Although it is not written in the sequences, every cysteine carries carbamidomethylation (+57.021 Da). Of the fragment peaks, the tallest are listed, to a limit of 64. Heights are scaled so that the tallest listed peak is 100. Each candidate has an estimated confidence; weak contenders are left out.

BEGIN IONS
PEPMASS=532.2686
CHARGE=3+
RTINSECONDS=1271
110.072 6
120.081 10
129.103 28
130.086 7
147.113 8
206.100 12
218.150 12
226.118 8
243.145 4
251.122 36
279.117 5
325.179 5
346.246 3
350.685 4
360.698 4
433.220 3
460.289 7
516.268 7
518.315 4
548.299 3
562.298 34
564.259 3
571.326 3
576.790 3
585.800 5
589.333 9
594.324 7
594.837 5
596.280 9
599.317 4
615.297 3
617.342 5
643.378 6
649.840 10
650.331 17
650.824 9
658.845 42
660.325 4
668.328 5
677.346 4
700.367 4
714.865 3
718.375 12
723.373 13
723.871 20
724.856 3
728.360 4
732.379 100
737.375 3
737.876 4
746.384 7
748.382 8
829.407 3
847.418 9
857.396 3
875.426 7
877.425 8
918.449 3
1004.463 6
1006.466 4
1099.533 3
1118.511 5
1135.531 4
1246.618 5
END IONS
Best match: MFERLAEEENKAK
Match confidence: 99%
Modified residues: none
Molecular formula: C68H111N19O23S
Calculated monoisotopic mass: 1593.7821 Da
Organism: Homo sapiens
Stretches of unproven order: none
Annotated peaks: [(120.081, "immonium F"), (129.103, "y1-H2O"), (130.086, "y1-NH3"), (147.113, "y1"), (218.150, "y2"), (243.145, "int. NK"), (251.122, "a2"), (279.117, "b2"), (346.246, "y3"), (350.685, "y6-H2O 2+"), (433.220, "int. FER"), (460.289, "y4"), (516.268, "y9 2+"), (564.259, "b4"), (571.326, "y5-H2O"), (589.333, "y5"), (594.324, "y10 2+"), (649.840, "y11-H2O 2+"), (650.331, "y11-NH3 2+"), (658.845, "y11 2+"), (660.325, "b5-NH3"), (677.346, "b5"), (700.367, "y6-H2O"), (718.375, "y6"), (723.373, "y12-H2O 2+"), (723.871, "y12-NH3 2+"), (732.379, "y12 2+"), (748.382, "b6"), (829.407, "y7-H2O"), (847.418, "y7"), (877.425, "b7"), (918.449, "y8"), (1006.466, "b8")]

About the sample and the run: Sample: Homo sapiens. The method of fragmentation was HCD.